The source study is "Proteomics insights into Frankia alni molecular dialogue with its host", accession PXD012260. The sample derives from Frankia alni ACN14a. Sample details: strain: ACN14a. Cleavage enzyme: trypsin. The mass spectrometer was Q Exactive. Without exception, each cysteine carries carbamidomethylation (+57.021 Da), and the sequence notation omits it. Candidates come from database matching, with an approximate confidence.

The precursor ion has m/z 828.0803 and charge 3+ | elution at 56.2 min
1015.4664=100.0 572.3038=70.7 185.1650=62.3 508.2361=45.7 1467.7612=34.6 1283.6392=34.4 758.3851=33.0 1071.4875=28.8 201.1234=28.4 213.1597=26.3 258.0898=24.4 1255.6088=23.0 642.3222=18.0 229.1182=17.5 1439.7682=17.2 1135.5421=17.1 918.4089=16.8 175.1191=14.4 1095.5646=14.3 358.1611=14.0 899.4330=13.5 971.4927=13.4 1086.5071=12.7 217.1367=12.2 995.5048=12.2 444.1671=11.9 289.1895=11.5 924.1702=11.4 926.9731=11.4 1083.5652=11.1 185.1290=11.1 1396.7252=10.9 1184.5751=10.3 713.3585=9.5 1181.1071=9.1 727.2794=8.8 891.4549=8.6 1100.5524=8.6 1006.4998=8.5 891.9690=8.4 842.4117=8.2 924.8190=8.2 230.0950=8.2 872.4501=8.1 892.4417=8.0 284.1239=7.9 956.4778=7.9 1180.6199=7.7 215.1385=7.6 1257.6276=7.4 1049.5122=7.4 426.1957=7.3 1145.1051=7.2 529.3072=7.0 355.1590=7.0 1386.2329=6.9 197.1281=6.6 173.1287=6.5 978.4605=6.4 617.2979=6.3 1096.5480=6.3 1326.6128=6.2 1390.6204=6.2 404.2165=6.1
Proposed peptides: {"LVGDWIDRGVGDLAPCWPADAAK": "almost certain, 99%"}
Molecular formula: C111H168N30O33S; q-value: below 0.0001; Protein: Amidohydrolase-related domain-containing protein (FRAAL5637, Q0RE42); Protein positions: 153-175; Taxon: Frankia alni
Annotated peaks: 289.1895 = y3 | 404.2165 = y4 | 572.3038 = y6 | 758.3851 = y7 | 918.4089 = y8 | 1015.4664 = y9 | 508.2361 = y9^2 | 1086.5071 = y10 | 842.4117 = y16^2 | 956.4778 = y18^2 | 1049.5122 = y19^2 | 1135.5421 = y21^2 | 213.1597 = b2 | 1283.6392 = b12 | 642.3222 = b12^2 | 1396.7252 = b13 | 1467.7612 = b14 | 201.1234 = y2-NH3 | 995.5048 = b9-NH3 | 185.1650 = a2 | 1439.7682 = a14 | 185.1290 = internal-LA | 229.1182 = internal-ID | 230.0950 = internal-PC-CO | 258.0898 = internal-PC | 284.1239 = internal-PAD | 355.1590 = internal-PADA | 426.1957 = internal-PADAA | 444.1671 = internal-PCW